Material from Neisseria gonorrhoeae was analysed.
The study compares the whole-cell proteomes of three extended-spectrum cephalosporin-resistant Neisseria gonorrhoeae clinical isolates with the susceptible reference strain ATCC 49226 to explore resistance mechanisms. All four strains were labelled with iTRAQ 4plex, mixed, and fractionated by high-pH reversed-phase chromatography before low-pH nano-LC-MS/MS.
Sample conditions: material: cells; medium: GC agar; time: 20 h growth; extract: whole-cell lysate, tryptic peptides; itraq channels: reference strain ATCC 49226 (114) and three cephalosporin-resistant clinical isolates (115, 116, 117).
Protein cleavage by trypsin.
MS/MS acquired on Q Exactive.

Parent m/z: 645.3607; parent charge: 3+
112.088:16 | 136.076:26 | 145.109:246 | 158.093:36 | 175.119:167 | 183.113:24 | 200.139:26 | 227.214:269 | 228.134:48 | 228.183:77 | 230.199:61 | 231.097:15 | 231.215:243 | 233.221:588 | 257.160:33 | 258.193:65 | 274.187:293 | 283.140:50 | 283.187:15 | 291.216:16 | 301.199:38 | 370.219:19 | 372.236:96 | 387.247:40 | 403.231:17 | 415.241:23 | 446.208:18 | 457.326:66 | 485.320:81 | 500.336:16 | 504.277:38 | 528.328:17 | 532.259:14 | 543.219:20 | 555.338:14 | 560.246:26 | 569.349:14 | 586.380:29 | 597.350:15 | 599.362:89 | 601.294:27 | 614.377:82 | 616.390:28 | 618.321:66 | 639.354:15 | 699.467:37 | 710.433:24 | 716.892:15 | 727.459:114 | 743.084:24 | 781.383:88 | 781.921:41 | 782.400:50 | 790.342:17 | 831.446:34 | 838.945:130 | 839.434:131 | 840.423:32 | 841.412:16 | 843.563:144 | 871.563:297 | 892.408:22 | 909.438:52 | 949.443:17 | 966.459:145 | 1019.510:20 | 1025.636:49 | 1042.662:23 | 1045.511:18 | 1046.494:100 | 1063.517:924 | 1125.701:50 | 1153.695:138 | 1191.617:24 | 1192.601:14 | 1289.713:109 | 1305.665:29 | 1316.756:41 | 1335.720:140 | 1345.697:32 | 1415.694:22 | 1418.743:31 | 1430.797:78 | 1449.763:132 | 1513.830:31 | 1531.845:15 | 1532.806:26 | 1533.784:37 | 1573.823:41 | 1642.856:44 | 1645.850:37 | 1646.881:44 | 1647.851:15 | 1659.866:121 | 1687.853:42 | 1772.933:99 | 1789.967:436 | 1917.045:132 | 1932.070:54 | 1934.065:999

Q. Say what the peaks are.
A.
y1 175.12
y2 274.19
y3 403.23
y4 504.28
y5 618.32
y6 781.38
y7 909.44
y8 966.46
y9 1063.52
y9 2+ 532.26
y10 1335.72
y11 1449.76
y12 2+ 781.92
y13 2+ 838.95
b1 258.19
b2 372.24
b3 485.32
b4 599.36
b5 871.56
b7 1025.64
b8 1153.70
b9 1316.76
b10 1430.80
b11 1531.85
y1-NH3 158.09
y2-NH3 257.16
y5-NH3 601.29
y7-NH3 892.41
y8-NH3 949.44
y9-H2O 1045.51
y9-NH3 1046.49
y13-NH3 1659.87
b11-H2O 1513.83
a1 230.20
a3 457.33
a5 843.56
a8 1125.70
p-H2O 3+ 639.35
p 1934.07
int. NL-CO 200.14
int. NL 228.13
int. TE 231.10
int. PGQ 283.14
int. NK(itraq4) 387.25
int. K(itraq4)PGQ 555.34
int. PGQYN 560.25
int. NLNK(itraq4) 614.38
Imm-R-NH3 112.09
Imm-Y 136.08
intact tag 145.11

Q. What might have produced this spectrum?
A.
- (itraq4)-LNLNK(itraq4)PGQYNTEVR (prob. 0.99)

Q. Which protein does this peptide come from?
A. Type IV pilus biogenesis and competence protein PilQ (pilQ, P35819), residues 103 to 116 (shared; other genes: 1).

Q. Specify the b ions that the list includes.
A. b1, b2, b3, b4, b5, b7, b8, b9, b10 and b11.